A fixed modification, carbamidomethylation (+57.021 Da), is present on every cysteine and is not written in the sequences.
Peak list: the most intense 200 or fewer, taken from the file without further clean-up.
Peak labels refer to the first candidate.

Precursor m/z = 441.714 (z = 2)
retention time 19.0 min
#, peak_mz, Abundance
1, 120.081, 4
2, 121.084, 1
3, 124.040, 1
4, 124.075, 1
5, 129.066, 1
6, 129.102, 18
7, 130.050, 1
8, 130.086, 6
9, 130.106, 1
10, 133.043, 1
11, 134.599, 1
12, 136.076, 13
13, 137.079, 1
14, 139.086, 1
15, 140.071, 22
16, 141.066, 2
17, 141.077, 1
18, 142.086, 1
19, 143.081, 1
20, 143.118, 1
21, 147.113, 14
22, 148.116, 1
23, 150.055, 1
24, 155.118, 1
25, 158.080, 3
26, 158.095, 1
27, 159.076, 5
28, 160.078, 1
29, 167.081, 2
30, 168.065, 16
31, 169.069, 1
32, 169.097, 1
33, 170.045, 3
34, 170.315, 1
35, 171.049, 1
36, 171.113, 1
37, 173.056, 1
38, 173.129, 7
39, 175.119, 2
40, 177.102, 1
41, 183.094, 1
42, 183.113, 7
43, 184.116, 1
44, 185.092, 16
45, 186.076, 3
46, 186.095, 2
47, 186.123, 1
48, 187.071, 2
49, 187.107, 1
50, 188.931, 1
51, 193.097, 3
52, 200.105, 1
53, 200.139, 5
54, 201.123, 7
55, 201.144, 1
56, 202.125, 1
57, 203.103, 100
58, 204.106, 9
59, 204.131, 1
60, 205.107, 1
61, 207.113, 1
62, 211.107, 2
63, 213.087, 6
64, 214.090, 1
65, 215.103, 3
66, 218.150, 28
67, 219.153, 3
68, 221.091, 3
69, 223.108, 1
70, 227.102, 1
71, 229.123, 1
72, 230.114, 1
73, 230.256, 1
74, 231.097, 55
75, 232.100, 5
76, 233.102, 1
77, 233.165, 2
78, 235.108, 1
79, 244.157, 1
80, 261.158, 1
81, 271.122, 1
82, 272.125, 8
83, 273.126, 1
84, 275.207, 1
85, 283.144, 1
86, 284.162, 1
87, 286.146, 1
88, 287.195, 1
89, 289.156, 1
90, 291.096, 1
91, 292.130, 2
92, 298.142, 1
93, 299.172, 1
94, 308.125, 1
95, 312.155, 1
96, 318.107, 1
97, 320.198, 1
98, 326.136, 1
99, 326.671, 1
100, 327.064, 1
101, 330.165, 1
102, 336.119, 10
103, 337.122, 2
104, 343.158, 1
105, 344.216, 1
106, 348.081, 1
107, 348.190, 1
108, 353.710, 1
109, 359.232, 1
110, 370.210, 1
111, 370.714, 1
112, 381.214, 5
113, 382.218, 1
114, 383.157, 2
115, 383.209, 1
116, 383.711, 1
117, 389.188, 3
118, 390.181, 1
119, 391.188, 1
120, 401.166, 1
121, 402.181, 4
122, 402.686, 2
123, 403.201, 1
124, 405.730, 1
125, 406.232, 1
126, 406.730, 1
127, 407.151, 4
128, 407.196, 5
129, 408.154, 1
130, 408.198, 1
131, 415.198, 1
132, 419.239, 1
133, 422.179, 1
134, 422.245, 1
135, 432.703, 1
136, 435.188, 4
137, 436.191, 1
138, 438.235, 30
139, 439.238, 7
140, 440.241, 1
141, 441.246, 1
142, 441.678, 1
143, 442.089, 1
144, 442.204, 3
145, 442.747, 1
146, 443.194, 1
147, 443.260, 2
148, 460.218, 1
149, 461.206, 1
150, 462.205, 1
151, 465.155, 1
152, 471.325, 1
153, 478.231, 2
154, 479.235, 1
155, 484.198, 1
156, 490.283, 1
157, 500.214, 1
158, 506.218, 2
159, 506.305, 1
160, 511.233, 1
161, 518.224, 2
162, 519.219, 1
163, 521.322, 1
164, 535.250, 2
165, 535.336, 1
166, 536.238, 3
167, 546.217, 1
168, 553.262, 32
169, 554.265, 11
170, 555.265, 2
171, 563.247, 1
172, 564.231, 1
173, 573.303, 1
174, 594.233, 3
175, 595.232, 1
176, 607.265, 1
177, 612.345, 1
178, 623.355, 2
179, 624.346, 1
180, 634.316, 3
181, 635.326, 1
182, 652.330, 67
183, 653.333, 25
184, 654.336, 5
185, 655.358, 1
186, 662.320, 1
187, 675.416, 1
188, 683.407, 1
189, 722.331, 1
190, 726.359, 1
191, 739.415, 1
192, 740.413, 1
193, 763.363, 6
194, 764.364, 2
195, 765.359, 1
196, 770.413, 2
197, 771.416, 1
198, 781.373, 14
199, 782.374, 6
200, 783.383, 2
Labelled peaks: 147.11 = y1+, 218.15 = y2+, 381.21 = y3+, 438.24 = y4+, 553.26 = y5+, 652.33 = y6+, 326.67 = y6++, 781.37 = y7+, 231.10 = b2+, 330.17 = b3+, 129.10 = y1-H2O+, 130.09 = y1-NH3+, 200.14 = y2-H2O+, 201.12 = y2-NH3+, 211.11 = y4-NH3++, 535.25 = y5-H2O+, 536.24 = y5-NH3+, 634.32 = y6-H2O+, 763.36 = y7-H2O+, 213.09 = b2-H2O+, 312.16 = b3-H2O+, 203.10 = a2+, 173.06 = internal-DG, 187.11 = internal-VD-CO, 193.10 = internal-GY-CO, 207.11 = internal-YA-CO, 215.10 = internal-VD, 221.09 = internal-GY, 235.11 = internal-YA, 272.13 = internal-VDG, 292.13 = internal-GYA, 336.12 = internal-DGY, 401.17 = internal-EVDG, 435.19 = internal-VDGY, 136.08 = immonium Y, 130.11 = y1-H2O+ 13C, 137.08 = immonium Y 13C, 148.12 = y1+ 13C, 201.14 = y2-H2O+ 13C, 202.13 = y2-NH3+ 13C, 204.11 = a2+ 13C, 205.11 = a2+ 13C2, 214.09 = b2-H2O+ 13C, 219.15 = y2+ 13C, 232.10 = b2+ 13C, 233.10 = b2+ 13C2, 273.13 = internal-VDG 13C, 337.12 = internal-DGY 13C, 382.22 = y3+ 13C, 436.19 = internal-VDGY 13C, 439.24 = y4+ 13C, 440.24 = y4+ 13C2, 554.27 = y5+ 13C, 555.27 = y5+ 13C2, 653.33 = y6+ 13C, 654.34 = y6+ 13C2, 764.36 = y7-H2O+ 13C, 782.37 = y7+ 13C, 783.38 = y7+ 13C2
Interpretation: TEVDGYAK
Chance of being right: 99%
Runners-up: -
Chemical formula: C38H59N9O15
Bonds covered: 7 of 7
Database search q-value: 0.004
Organism: Dicentrarchus labrax
Neutral mass: 881.413 Da
Residues whose order the peaks leave open: none

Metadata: Sample organism: Dicentrarchus labrax. The digestion used trypsin. Instrument for these spectra: Orbitrap Exploris 480.